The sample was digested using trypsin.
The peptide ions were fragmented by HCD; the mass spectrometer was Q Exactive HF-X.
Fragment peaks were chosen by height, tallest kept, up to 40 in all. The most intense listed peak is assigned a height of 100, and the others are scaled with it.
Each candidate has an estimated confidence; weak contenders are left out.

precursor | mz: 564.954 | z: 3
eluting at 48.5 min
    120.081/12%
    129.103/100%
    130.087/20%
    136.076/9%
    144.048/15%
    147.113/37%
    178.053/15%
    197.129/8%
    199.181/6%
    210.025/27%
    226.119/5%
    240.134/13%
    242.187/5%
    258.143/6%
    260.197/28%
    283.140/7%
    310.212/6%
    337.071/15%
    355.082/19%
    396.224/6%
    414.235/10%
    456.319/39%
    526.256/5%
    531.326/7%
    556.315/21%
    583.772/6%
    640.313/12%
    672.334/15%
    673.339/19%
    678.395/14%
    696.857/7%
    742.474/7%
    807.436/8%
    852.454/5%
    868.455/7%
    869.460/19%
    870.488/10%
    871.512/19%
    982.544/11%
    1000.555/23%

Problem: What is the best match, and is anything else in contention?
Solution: GDKIIDDEEFDRLK
Confidence in the match: 99%

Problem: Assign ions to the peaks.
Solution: 129.103 y(1)-H2O, 147.113 y(1), 260.197 y(2), 130.087 y(1)-NH3, 678.395 y(5), 640.313 y(10) 2+, 120.081 Imm-F, 414.235 b(4), 807.436 y(6), 531.326 y(4), 696.857 y(11) 2+, 283.140 b(3)-H2O, 396.224 b(4)-H2O, 583.772 y(9) 2+, 242.187 y(2)-H2O, 526.256 y(8) 2+

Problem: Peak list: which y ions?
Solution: y1, y2, y4, y5, y6, y8, y9, y10 and y11.